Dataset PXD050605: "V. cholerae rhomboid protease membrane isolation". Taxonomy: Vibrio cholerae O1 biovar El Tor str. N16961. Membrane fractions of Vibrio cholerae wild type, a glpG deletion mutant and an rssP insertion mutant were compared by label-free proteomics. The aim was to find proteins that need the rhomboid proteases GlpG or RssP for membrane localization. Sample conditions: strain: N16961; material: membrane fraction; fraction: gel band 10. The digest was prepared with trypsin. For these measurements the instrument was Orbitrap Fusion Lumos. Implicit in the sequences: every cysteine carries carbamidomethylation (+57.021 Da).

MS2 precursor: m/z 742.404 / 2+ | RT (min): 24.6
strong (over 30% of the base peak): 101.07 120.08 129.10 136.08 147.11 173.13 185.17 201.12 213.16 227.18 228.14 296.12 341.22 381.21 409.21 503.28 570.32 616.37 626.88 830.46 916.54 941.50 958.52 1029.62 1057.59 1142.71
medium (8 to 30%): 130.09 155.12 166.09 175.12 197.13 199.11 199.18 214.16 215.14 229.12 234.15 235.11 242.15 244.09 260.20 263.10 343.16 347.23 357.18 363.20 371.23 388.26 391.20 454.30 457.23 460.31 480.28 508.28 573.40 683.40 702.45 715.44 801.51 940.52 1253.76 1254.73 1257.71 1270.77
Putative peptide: EPSLVQDVLDQLK 0.99
Mods: none
Matched intensity: 41%
Protein match: Nucleotide-binding protein VC_2532 (VC_2532, Q9KP47)
Position in protein: 63-75
Taxon: Vibrio cholerae
Observed mass: 1482.793 Da
Peak annotations: 101.07 [imm. Q], 129.10 [y1-H2O], 130.09 [y1-NH3], 147.11 [y1], 199.11 [a2], 260.20 [y2], 296.12 [b3-H2O], 341.22 [int. LVQ], 343.16 [int. VQD], 357.18 [int. LDQ], 371.23 [y3-NH3], 388.26 [y3], 409.21 [b4-H2O], 503.28 [y4], 508.28 [b5-H2O], 616.37 [y5], 715.44 [y6], 830.46 [y7], 941.50 [y8-NH3], 958.52 [y8], 1057.59 [y9], 1257.71 [y11]